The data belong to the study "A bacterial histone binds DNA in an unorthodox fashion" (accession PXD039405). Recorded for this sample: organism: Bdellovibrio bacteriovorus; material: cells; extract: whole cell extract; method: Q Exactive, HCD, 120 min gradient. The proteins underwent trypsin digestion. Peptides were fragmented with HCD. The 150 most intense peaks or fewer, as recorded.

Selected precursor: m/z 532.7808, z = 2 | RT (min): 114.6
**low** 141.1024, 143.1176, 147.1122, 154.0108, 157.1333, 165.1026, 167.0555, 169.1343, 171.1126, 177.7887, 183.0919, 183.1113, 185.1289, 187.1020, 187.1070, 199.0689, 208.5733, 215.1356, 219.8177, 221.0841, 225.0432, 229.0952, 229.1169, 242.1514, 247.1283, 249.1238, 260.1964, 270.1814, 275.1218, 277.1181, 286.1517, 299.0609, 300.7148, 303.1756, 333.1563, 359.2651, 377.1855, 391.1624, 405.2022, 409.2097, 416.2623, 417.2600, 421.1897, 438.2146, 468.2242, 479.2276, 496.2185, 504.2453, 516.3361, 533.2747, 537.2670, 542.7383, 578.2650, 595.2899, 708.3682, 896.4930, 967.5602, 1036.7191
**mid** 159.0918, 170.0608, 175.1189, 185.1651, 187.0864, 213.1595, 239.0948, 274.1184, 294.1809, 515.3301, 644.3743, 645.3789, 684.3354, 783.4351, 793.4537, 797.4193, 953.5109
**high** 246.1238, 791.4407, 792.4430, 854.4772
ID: SWFEVIQR
Confidence: 99%
Theoretical neutral mass: 1063.5451 Da; Error: +1.8 ppm; Share of listed intensity explained: 38%; From protein: SurA N-terminal domain-containing protein (B9G79_11140, A0A1Z3N9D1); Residues: 192-199; Precursor neutral mass: 1063.547 Da; Order taken from the database: S1-W2
Peaks accounted for: 175.1189 (y1) | 303.1756 (y2) | 416.2623 (y3) | 515.3301 (y4) | 644.3743 (y5) | 791.4407 (y6) | 274.1184 (b2) | 421.1897 (b3) | 286.1517 (y2-17) | 246.1238 (a2) | 159.0918 (imm W) | 247.1283 (a2 M+1) | 275.1218 (b2 M+1) | 516.3361 (y4 M+1) | 645.3789 (y5 M+1) | 792.4430 (y6 M+1)